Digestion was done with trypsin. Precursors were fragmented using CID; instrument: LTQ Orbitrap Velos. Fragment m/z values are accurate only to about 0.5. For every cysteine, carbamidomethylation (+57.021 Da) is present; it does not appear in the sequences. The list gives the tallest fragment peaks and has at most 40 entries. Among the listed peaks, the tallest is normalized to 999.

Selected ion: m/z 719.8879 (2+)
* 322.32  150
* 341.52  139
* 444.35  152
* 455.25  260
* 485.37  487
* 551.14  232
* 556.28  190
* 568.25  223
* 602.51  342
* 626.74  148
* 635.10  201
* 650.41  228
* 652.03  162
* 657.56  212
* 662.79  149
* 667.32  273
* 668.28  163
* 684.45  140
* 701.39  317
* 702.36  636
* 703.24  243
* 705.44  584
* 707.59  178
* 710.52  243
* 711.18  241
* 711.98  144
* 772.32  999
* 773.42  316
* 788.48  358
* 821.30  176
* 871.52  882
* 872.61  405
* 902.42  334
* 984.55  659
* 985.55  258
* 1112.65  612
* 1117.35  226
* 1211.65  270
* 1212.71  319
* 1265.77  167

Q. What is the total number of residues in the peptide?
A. Number of residues: 12.

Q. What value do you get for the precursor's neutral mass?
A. Take the m/z, subtract 1.00728, multiply what remains by 2, and you get 1437.761 Da.

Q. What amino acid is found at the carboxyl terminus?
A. R, that is, arginine.

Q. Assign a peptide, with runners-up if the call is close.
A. VQNLLVDTAYFR, confident

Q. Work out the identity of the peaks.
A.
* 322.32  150 y2
* 341.52  139 none
* 444.35  152 none
* 455.25  260 b4
* 485.37  487 y3
* 551.14  232 b5-NH3
* 556.28  190 y4
* 568.25  223 b5
* 602.51  342 none
* 626.74  148 none
* 635.10  201 none
* 650.41  228 b6-NH3
* 652.03  162 none
* 657.56  212 y5
* 662.79  149 none
* 667.32  273 b6
* 668.28  163 none
* 684.45  140 none
* 701.39  317 none
* 702.36  636 none
* 703.24  243 none
* 705.44  584 none
* 707.59  178 none
* 710.52  243 none
* 711.18  241 precursor-H2O^2
* 711.98  144 none
* 772.32  999 y6
* 773.42  316 y6 iso1
* 788.48  358 none
* 821.30  176 none
* 871.52  882 y7
* 872.61  405 y7 iso1
* 902.42  334 none
* 984.55  659 y8
* 985.55  258 y8 iso1
* 1112.65  612 none
* 1117.35  226 b10
* 1211.65  270 y10
* 1212.71  319 none
* 1265.77  167 none

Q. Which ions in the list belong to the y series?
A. y2, y3, y4, y5, y6, y7, y8 and y10.

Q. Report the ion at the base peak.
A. m/z 772.32 represents y6, namely the last 6 residues (DTAYFR), charge 1+.